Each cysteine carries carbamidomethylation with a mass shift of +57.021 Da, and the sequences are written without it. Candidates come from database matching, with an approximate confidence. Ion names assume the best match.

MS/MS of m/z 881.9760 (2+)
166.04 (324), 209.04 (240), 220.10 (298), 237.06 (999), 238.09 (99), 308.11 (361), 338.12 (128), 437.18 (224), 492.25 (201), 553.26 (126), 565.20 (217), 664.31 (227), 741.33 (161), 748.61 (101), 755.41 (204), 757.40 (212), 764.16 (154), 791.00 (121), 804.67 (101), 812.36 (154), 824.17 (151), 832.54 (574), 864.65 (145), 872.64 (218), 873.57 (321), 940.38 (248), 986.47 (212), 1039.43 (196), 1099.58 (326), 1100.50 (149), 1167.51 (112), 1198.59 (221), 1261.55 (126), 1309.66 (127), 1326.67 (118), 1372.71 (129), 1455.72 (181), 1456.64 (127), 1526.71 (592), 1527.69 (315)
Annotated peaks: 492.25 y4; 757.40 y6 +K[Label:13C(6)15N(2)]E; 986.47 y8 +ND; 1099.58 y9 +L; 1198.59 y10 +V; 1326.67 y11 +Q; 1455.72 y12 +E; 1526.71 y13 +A; 764.16 y13^2+; 832.54 y14^2+ +H; 237.06 b2 +VH; 308.11 b3 +A; 437.18 b4 +E; 565.20 b5 +Q; 664.31 b6 +V; 748.61 b13^2+; 1309.66 y11-NH3; 220.10 b2-NH3; 209.04 a2; 1100.50 y9 M+1; 1456.64 y12 M+1; 1527.69 y13 M+1
Best match: VHAEQVLNDK[Label:13C(6)15N(2)]ESHIK[Label:13C(6)15N(2)] (high)
Chemical formula: C63[13C]12H123N19[15N]4O25; Protein match: Melanoma inhibitory activity protein 2 (MIA2, Q96PC5); Residues: 859-873

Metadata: Material from Homo sapiens was analysed. Source instrument: Orbitrap Fusion. Fragment masses are of low resolution, good to about 0.5 m/z.